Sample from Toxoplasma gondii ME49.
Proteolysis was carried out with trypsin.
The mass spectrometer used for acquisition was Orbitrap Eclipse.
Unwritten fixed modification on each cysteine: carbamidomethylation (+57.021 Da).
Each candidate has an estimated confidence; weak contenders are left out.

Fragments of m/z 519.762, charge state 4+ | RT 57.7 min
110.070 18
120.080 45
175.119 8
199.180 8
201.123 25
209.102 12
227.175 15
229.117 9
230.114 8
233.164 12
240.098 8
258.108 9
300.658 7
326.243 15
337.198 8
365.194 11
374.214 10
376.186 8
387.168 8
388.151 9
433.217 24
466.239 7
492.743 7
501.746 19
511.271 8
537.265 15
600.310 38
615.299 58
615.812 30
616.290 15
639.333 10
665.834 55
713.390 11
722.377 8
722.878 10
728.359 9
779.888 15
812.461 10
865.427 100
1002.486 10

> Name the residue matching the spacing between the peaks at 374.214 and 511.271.
The gap is 137.057, which matches histidine (H), residue mass 137.059.

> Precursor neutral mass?
Neutral mass = 4 × (m/z − 1.00728) = 2075.019 Da.

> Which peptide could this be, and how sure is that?
1. QEFLDLTGVAHPEQHAQR - 0.99

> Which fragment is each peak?
y1: 175.119
y3: 374.214
y4: 511.271
y5: 639.333
y7: 865.427
y7++: 433.217
y8: 1002.486
y8++: 501.746
y9++: 537.265
y12++: 665.834
y13++: 722.377
y14++: 779.888
b2: 258.108
y8-H2O++: 492.743
b2-H2O: 240.098
b3-H2O: 387.168
b3-NH3: 388.151
b6-H2O: 728.359
a2: 230.114
LD-CO internal: 201.123
AH internal: 209.102
LD internal: 229.117
GVAH internal: 365.194
FLD internal: 376.186
immonium H: 110.070
immonium F: 120.080
y13++ iso1: 722.878

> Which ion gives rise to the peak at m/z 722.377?
m/z 722.377 = y13++; the last 13 residues (LTGVAHPEQHAQR), charge 2+.

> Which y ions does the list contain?
y1, y3, y4, y5, y7, y8, y9, y12, y13 and y14.